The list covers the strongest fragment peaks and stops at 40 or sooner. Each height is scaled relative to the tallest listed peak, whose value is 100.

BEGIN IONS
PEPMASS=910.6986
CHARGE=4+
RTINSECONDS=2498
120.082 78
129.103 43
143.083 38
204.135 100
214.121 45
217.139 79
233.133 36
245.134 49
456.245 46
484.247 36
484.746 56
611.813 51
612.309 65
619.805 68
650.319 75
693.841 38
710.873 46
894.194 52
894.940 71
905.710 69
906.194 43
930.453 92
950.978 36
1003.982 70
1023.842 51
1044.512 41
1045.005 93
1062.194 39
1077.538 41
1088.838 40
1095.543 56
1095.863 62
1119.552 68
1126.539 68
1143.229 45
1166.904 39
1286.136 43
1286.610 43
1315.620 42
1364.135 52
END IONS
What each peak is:
y16^2+	894.940
y17^2+	930.453
y18^2+	1003.982
y27^3+	1023.842
y29^3+	1095.543
b2	143.083
b3	214.121
b22^2+	1119.552
precursor-H2O^4+	906.194
immonium F	120.082
Best candidate: AAAAATNPDVKSFLEFFAGEEARHQAIFEAM[Oxidation]AGR
ID confidence: 0.90
Not ruled out: none found
PTMs: oxidation on M31
Elemental formula: C161H243N45O50S
Error: +2.1 ppm
Explained intensity: 28%
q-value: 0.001
From protein: Rubrerythrin (C3Y92_00590, A0A4P6HGD8)
Position in protein: 28-61
Observed mass: 3638.765 Da

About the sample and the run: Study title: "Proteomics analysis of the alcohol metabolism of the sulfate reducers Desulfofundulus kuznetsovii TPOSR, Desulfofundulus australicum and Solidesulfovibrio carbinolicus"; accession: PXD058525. Recorded for this sample: material: cells; genotype: wild type; treatment: electron donor: ethanol; dose: 20 mM; medium: sulfate basal medium with cobalt and vitamin B12; time: mid-exponential phase. The peptides come from proteins digested with trypsin. Which instrument and fragmentation? Orbitrap Exploris 480 and HCD.